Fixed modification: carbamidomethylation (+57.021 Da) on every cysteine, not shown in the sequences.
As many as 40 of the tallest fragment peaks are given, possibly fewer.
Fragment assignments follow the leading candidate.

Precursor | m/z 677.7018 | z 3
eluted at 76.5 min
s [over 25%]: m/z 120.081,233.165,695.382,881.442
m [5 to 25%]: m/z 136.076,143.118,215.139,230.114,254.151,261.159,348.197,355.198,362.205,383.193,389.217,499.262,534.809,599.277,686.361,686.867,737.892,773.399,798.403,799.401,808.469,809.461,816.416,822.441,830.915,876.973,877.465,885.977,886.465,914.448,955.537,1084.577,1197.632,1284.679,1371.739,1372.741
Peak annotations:
- y3 +SQK, 362.205
- y4 +H, 499.262
- y6 +PV, 695.382
- y6++, 348.197
- y7 +I, 808.469
- y8 +F, 955.537
- y9 +E, 1084.577
- y11 +SI, 1284.679
- y12 +S, 1371.739
- y12++, 686.361
- y16++, 885.977
- b2 +FI, 261.159
- b3 +Q, 389.217
- y16-H2O++, 876.973
- y16-NH3++, 877.465
- b8-H2O, 816.416
- a2, 233.165
- internal QT, 230.114
- imm(F), 120.081
- y12++ M+1, 686.867
- y12 M+1, 1372.741
Likeliest peptide: FIQTGISSIEFIPVHSQK
Confidence: 99%
Could also be: none
Modifications: none
Chemical formula: C94H147N23O27
Explained intensity: 69%
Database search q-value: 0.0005
Protein: CD180 molecule (Cd180, A0ABK0LDN3)
Species: Rattus norvegicus
Observed mass: 2030.084 Da
Order not shown by the fragments: F1-I2, T4-I6, S8-I9, P13-V14, S16-K18

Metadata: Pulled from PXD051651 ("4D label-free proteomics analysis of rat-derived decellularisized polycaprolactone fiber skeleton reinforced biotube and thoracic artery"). In terms of species, the sample is from Rattus norvegicus. The study profiles the proteins in two decellularized rat-derived scaffolds to judge their capacity to induce vascular regeneration as vascular grafts. It compares a decellularized polycaprolactone fiber skeleton reinforced biotube with decellularized thoracic artery using label-free proteomics. The protease here was trypsin. MS instrument: Orbitrap Fusion | fragmentation: HCD.